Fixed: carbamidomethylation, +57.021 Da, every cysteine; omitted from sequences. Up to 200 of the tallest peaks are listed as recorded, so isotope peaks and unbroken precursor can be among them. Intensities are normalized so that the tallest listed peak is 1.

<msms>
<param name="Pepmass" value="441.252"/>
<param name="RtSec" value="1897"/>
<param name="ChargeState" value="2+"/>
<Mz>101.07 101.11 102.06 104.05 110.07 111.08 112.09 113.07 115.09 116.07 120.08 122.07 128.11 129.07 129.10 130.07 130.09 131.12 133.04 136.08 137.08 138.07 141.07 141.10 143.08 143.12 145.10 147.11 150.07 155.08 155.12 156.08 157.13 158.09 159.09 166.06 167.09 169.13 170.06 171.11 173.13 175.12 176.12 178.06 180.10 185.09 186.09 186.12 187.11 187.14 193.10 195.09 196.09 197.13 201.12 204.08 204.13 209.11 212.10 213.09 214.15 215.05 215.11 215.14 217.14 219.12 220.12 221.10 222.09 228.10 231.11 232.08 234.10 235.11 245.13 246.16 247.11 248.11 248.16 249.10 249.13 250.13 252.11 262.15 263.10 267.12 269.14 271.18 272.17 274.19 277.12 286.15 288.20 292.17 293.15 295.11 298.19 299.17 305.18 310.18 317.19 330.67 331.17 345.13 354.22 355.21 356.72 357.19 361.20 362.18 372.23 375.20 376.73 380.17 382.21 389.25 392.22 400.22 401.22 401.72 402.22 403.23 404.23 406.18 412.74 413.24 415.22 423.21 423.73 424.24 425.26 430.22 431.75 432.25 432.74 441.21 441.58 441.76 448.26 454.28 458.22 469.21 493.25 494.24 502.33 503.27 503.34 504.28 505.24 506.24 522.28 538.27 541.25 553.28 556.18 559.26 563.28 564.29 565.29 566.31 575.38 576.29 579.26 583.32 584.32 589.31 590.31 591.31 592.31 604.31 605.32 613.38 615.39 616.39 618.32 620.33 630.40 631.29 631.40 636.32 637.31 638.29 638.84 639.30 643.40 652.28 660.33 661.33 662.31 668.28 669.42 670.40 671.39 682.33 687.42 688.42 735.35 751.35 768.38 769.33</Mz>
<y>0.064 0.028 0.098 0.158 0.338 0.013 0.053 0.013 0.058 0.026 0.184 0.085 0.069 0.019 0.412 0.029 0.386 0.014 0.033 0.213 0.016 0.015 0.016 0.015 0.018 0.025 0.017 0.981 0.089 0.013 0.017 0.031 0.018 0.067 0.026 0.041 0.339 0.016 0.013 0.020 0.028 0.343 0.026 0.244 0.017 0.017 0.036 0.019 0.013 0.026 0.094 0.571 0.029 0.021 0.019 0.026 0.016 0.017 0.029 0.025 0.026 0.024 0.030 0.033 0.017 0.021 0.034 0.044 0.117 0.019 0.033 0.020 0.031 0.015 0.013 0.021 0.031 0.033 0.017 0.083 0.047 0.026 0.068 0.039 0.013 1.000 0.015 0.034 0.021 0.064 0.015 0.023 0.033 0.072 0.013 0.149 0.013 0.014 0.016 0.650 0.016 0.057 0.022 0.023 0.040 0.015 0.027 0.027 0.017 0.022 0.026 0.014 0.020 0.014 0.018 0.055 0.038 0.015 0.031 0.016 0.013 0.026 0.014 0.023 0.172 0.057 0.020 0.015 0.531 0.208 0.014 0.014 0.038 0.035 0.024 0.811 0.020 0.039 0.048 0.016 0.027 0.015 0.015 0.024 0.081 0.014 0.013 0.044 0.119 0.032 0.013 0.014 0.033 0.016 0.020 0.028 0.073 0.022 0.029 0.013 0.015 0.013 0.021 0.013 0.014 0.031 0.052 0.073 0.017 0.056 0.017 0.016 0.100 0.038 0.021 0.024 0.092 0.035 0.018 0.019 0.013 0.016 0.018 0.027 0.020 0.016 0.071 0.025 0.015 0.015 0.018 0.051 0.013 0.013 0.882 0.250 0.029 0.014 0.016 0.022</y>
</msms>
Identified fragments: imm. Q = 101.07, imm. H = 110.07, imm. H isotope = 111.08, imm. R-NH3 = 112.09, y1-NH3 = 158.09, a2 = 167.09, y1 = 175.12, y1 isotope = 176.12, b2 = 195.09, b2 isotope = 196.09, b3-H2O = 234.10, b3 = 252.11, y2-NH3 = 271.18, y2 = 288.20, GQL internal = 299.17, y3-NH3 = 372.23, b4 = 380.17, y3 = 389.25, y7 2+ = 412.74, y7 2+ isotope = 413.24, b5 = 493.25, y4 = 502.33, y4 isotope = 503.34, b6-H2O = 576.29, y5 = 630.40, y5 isotope = 631.40, y6-NH3 = 670.40, y6 = 687.42, y6 isotope = 688.42
Best match: GHGQLTLR - almost certain, 99%
Molecular formula: C37H64N14O11
Monoisotopic mass: 880.4879 Da
Explained intensity: 26%
Backbone bonds with an ion: 7 of 7
Residues the ladder does not order: none

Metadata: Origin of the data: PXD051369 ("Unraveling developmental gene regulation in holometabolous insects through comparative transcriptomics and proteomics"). organism=Bombyx mori. Enzyme used for proteolysis: trypsin. The mass spectrometer used was Orbitrap Exploris 480, with HCD as the fragmentation method.